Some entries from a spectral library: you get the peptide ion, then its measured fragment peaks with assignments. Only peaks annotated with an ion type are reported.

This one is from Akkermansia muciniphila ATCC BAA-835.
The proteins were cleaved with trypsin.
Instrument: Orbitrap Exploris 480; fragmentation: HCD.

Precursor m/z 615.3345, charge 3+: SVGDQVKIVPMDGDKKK
101.071:6 [Q immonium];
129.102:55 [y1-H2O];
147.113:7 [y1];
159.113:100 [a2];
187.108:25 [b2];
257.199:4 [y2-H2O];
275.210:4 [y2];
301.114:12 [internal GDQ];
400.185:9 [internal VGDQ];
403.301:7 [y3];
450.735:8 [y8-H2O^2+];
459.739:38 [y8^2+];
500.759:5 [y9-NH3^2+];
509.280:4 [y9^2+];
516.178:5 [internal PMDGD];
553.307:5 [y15^3+];
568.275:4 [b6-H2O];
575.354:12 [y5];
586.276:9 [b6];
629.859:8 [y11^2+];
644.270:7 [internal PMDGDK];
690.377:20 [y6];
714.379:14 [b7];
792.416:12 [y14-NH3^2+];
809.450:5 [b8-H2O];
820.448:9 [y15-H2O^2+];
820.943:11 [y15-NH3^2+];
821.428:17 [y7];
827.463:39 [b8];
829.451:76 [y15^2+];
900.470:8 [y8-H2O];
918.471:79 [y8];
926.534:17 [b9];
1017.537:14 [y9];
1130.617:11 [y10];
1258.741:5 [y11]
Reliability: very high

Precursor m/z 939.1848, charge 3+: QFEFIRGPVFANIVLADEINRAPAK
120.081:19 [F immonium];
129.102:100 [y1-H2O];
147.113:13 [y1];
201.123:16 [y2-NH3];
248.140:9 [a2];
315.203:22 [y3];
333.155:9 [internal FAN];
449.759:13 [y8^2+];
599.333:18 [y11^2+];
602.813:9 [b10-NH3^2+];
611.321:11 [b10^2+];
637.838:9 [b11-H2O^2+];
638.338:9 [b11-NH3^2+];
646.843:18 [b11^2+];
648.869:12 [y12^2+];
656.385:15 [y6];
694.859:33 [b12-H2O^2+];
703.864:58 [b12^2+];
751.401:10 [b13-H2O^2+];
751.897:20 [b13-NH3^2+];
760.408:31 [b13^2+];
769.478:14 [y7];
809.944:9 [b14^2+];
898.502:21 [y8];
933.175:14 [precursor-H2O^3+];
933.510:43 [precursor-NH3^3+];
1013.527:41 [y9];
1057.544:14 [b9-NH3];
1074.574:14 [b9];
1084.571:72 [y10];
1197.659:66 [y11];
1221.631:10 [b10];
1251.173:13 [b22^2+];
1251.671:23 [b22^2+ 13C];
1292.684:9 [b11];
1296.732:33 [y12];
1335.719:15 [y24-NH3^2+];
1406.719:15 [b12]
Reliability: very high

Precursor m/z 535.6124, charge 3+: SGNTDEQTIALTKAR
101.071:9 [Q immonium];
102.055:7 [E immonium];
117.066:15 [a2];
145.061:26 [b2];
175.119:26 [y1];
188.103:7 [internal NT-CO];
215.139:10 [internal TI];
216.097:9 [internal NT];
259.103:9 [b3];
330.214:10 [y6^2+];
374.251:11 [y3];
386.756:7 [y7^2+];
437.281:10 [y8^2+];
475.299:35 [y4];
492.305:8 [y9-H2O^2+];
492.798:15 [y9-NH3^2+];
556.824:12 [y10-H2O^2+];
565.829:15 [y10^2+];
588.383:40 [y5];
623.344:21 [y11^2+];
659.420:100 [y6];
673.867:22 [y12^2+];
722.379:9 [y13-NH3^2+];
750.882:8 [y14-NH3^2+];
772.505:33 [y7];
873.551:32 [y8];
1001.611:12 [y9]
Reliability: very high

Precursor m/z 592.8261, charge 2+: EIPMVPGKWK
102.055:22 [a1];
104.053:28 [M immonium];
129.102:48 [y1-H2O];
130.086:12 [y1-NH3];
147.113:27 [y1];
215.139:68 [a2];
243.134:19 [b2];
283.178:15 [internal PGK];
328.169:25 [internal PMV];
469.254:9 [internal PGKW];
471.765:66 [y8^2+];
615.361:100 [y5];
714.430:35 [y6];
942.524:48 [y8]
Reliability: high

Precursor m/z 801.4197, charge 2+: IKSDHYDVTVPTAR
110.071:27 [H immonium];
175.119:36 [y1];
242.185:8 [b2];
340.122:13 [internal SDH];
444.255:100 [y4];
543.324:17 [y5];
553.309:18 [a5];
579.797:51 [b10^2+];
581.303:36 [b5];
637.306:13 [y11^2+];
644.373:46 [y6];
671.822:18 [y12-H2O^2+];
680.829:93 [y12^2+];
735.864:6 [y13-H2O^2+];
736.363:7 [y13-NH3^2+];
743.440:55 [y7];
744.875:66 [y13^2+];
792.417:56 [precursor-H2O^2+];
792.907:38 [precursor-NH3^2+];
858.469:77 [y8];
958.450:14 [b8];
1021.532:91 [y9];
1059.505:9 [b9];
1140.567:17 [b10-H2O];
1158.585:77 [b10];
1273.614:17 [y11];
1360.653:43 [y12]
Reliability: very high